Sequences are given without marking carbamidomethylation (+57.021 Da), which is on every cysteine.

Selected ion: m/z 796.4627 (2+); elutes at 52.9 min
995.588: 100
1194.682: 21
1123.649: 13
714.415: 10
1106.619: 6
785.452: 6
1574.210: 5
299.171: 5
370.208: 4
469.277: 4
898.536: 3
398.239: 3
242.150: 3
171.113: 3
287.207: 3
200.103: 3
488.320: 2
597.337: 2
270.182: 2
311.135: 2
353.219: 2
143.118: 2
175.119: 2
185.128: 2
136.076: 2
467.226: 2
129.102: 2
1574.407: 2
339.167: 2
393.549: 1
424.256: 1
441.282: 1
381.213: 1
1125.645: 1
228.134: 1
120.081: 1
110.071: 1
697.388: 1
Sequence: VGLQAQPIAPELVTR
How sure: 99%
Mods: none; Formula: C71H122N20O21; Calculated monoisotopic mass: 1590.9093 Da; Explained intensity: 88%; Backbone bonds with an ion: 9 of 14; Precursor neutral mass: 1590.911 Da; Order taken from the database: V1-L3, P10-E11, L12-T14
Identified fragments:
a2: 129.10
internal GL-CO: 143.12
internal GL: 171.11
y1: 175.12
internal IA: 185.13
internal QA: 200.10
internal LQ: 242.15
b3: 270.18
internal GLQ: 299.17
internal GLQA: 370.21
b4-NH3: 381.21
b4: 398.24
a5: 441.28
b5: 469.28
y4: 488.32
b6: 597.34
y6-NH3: 697.39
y6: 714.42
y7: 785.45
y8: 898.54
y9: 995.59
y10-NH3: 1106.62
y10: 1123.65
y11: 1194.68

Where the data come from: Sample from Schistosoma mansoni. The study maps the proteins of the esophagus and gut of adult Schistosoma mansoni to find vaccine candidates targeted by protective immunity. Dissected esophageal fragments and male heads were compared by shotgun proteomics with the posterior third of the male body, used as a reference proteome for relative quantification. Sample details: material: esophageal fragment; time: adult, 45 days after mouse infection. Protein digestion was performed with trypsin.